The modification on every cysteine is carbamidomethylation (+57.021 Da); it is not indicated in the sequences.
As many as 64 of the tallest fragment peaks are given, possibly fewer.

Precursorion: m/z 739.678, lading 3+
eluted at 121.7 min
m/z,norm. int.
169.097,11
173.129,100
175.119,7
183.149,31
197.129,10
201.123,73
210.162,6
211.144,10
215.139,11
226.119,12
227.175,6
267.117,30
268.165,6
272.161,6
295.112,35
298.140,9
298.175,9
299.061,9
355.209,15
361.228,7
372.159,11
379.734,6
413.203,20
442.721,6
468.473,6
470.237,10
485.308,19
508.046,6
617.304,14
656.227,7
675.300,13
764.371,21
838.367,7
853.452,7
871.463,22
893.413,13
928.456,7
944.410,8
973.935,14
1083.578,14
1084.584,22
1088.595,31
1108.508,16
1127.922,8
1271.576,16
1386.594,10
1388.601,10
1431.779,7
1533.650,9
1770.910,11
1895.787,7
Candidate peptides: {"SIAPLSDFDYSQEFFDHAK": 0.99}
Theoretical neutral mass: 2216.0062 Da
Intensity explained: 44%
Residues the ladder does not order: S1-I2, P4-D7, S11-Q12, H17-K19
Identified fragments:
355.209 → y3
470.237 → y4
617.304 → y5
764.371 → y6
893.413 → y7
1108.508 → y9
1271.576 → y10
1386.594 → y11
1533.650 → y12
201.123 → b2
272.161 → b3
173.129 → a2
298.175 → PLS internal
413.203 → PLSD internal
675.300 → PLSDFD internal

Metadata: In terms of species, the sample is from Dicentrarchus labrax. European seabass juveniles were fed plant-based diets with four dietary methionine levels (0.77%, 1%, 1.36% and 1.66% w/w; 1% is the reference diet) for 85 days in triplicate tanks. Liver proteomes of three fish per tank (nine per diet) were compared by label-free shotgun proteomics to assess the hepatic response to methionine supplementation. Experimental condition: material: liver; time: 85 days of feeding. The enzyme used for digestion was trypsin. The experiment used Q Exactive as its mass spectrometer.